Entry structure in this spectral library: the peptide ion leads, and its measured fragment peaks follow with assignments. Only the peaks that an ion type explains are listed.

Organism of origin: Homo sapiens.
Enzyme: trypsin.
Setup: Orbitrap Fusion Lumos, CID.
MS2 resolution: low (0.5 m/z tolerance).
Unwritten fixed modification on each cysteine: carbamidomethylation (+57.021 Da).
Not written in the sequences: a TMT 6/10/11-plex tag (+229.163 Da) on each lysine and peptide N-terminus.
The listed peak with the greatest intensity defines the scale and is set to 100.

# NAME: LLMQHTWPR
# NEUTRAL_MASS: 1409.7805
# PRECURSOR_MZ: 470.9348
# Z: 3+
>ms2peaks
> (272.25; 3) y2
> (339.80; 8) y5-H2O²⁺
> (348.82; 6) y5²⁺
> (412.87; 4) y6²⁺
> (426.89; 12) b5²⁺
> (456.46; 9) b2
> (458.36; 10) y3
> (465.07; 100) p-H2O³⁺
> (477.46; 3) b6²⁺
> (559.39; 25) y4
> (560.35; 2) y4 13C
> (561.42; 2) b7-H2O²⁺
> (587.48; 11) b3
> (678.42; 4) y5-H2O
> (696.44; 9) y5
> (715.53; 21) b4
> (716.49; 2) b4 13C
P(correct): 0.99

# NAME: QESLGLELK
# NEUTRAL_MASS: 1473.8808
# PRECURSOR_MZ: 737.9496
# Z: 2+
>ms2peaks
> (330.34; 14) a1
> (358.23; 34) b1
> (376.31; 67) y1
> (377.29; 10) y1 13C
> (459.30; 16) a2
> (487.33; 57) b2
> (489.40; 77) y2
> (490.34; 11) y2 13C
> (574.34; 41) b3
> (618.48; 39) y3
> (669.53; 10) b4-H2O
> (687.47; 47) b4
> (729.26; 100) p-H2O²⁺
> (731.65; 15) y4
> (744.46; 21) b5
> (788.58; 76) y5
> (789.48; 12) y5 13C
> (857.58; 38) b6
> (884.64; 10) y6-NH3
> (901.68; 31) y6
> (958.64; 9) a7
> (986.68; 93) b7
> (988.70; 86) y7
> (1081.66; 14) b8-H2O
> (1099.73; 48) b8
> (1117.79; 68) y8
P(correct): 0.99

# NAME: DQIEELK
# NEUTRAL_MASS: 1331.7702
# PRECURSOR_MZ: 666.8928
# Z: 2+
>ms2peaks
> (345.20; 37) b1
> (376.35; 50) y1
> (445.29; 8) a2
> (473.36; 32) b2
> (489.43; 54) y2
> (558.36; 14) a3
> (586.40; 29) b3
> (600.48; 7) y3-H2O
> (618.53; 40) y3
> (658.07; 100) p-H2O²⁺
> (715.48; 38) b4
> (747.50; 41) y4
> (816.47; 8) a5
> (844.51; 57) b5
> (860.63; 30) y5
> (929.59; 6) a6
> (957.59; 38) b6
> (970.70; 12) y6-H2O
> (971.65; 14) y6-NH3
> (988.67; 26) y6
P(correct): 0.99

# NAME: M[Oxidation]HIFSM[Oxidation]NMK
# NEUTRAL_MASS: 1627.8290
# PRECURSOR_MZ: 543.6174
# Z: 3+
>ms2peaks
> (376.27; 100) y1
> (387.95; 52) b4²⁺
> (431.55; 42) b5²⁺
> (507.41; 44) y2
> (514.29; 52) b2
> (515.29; 18) b2 13C
> (621.39; 42) y3
> (774.45; 19) b4
P(correct): 0.99